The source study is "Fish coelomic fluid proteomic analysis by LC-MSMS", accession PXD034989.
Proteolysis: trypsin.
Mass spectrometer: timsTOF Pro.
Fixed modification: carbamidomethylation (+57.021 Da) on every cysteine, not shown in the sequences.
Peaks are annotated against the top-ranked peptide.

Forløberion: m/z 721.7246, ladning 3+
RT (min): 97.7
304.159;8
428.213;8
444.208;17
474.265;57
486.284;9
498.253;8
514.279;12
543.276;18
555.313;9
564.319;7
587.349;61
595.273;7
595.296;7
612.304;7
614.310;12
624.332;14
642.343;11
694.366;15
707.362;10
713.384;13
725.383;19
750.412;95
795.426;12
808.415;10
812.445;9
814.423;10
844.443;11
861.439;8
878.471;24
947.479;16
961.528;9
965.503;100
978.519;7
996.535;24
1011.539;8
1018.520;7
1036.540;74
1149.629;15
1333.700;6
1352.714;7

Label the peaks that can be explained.
304.159 y2+
474.265 y4+
587.349 y5+
750.412 y6+
878.471 y7+
965.503 y8+
1036.540 y9+
1149.629 y10+
614.310 b6+
713.384 b7+
812.445 b8+
861.439 y7-NH3+
1018.520 y9-H2O+
1333.700 y12-H2O+
795.426 b8-NH3+
996.535 b10-H2O+
428.213 NDVV internal
444.208 TIND internal

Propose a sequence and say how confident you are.
AVTINDVVTTLASQYIGLER
Reliability: 0.99

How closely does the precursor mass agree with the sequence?
The theoretical value, m/z 721.7267, yields a relative error of -2.9 ppm.

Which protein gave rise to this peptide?
Complement C3 (GSONMT00020946001, A0A060XVF4, Oncorhynchus mykiss), residues 666 to 685; it is shared, with other genes numbering 2.

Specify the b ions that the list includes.
b6, b7 and b8.